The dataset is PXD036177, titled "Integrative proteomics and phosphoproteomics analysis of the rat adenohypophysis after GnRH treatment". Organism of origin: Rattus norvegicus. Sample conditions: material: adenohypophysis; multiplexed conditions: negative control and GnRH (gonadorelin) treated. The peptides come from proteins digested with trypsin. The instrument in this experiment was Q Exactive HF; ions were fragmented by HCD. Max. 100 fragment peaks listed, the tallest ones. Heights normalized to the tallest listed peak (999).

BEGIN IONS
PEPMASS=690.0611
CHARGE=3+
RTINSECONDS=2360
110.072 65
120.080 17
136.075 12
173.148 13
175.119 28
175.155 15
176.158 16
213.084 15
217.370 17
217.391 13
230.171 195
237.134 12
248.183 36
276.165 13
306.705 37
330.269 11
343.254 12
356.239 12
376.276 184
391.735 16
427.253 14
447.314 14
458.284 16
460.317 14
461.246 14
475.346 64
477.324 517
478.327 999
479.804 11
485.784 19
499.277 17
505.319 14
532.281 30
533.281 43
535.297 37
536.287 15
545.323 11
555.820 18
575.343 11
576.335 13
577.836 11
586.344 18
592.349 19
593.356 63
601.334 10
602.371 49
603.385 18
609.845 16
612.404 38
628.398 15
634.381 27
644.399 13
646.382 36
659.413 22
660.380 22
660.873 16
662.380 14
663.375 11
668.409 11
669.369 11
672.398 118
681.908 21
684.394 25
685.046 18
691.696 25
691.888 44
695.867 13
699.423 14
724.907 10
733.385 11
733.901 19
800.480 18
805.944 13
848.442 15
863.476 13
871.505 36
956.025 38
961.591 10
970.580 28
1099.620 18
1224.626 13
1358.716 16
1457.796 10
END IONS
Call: (tmt)-IK(tmt)EEMETFPEK(tmt)
ID confidence: 90%
Mods: a TMT 6/10/11-plex tag on the N-terminus, a TMT 6/10/11-plex tag on K2 and a TMT 6/10/11-plex tag on K11; Calculated mass: 2067.1531 Da; Matched intensity: 15%; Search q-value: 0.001; Neutral mass: 2067.161 Da; Order not fixed by the main ion series: K2-E4, T7-F8
Annotated peaks:
immonium F 120.080
whole tag 230.171
b1 343.254
y1 376.276
b4^2 479.804
y2 505.319
b5^2 545.323
b6-NH3^2 601.334
y3 602.371
b6^2 609.845
b8^2 733.901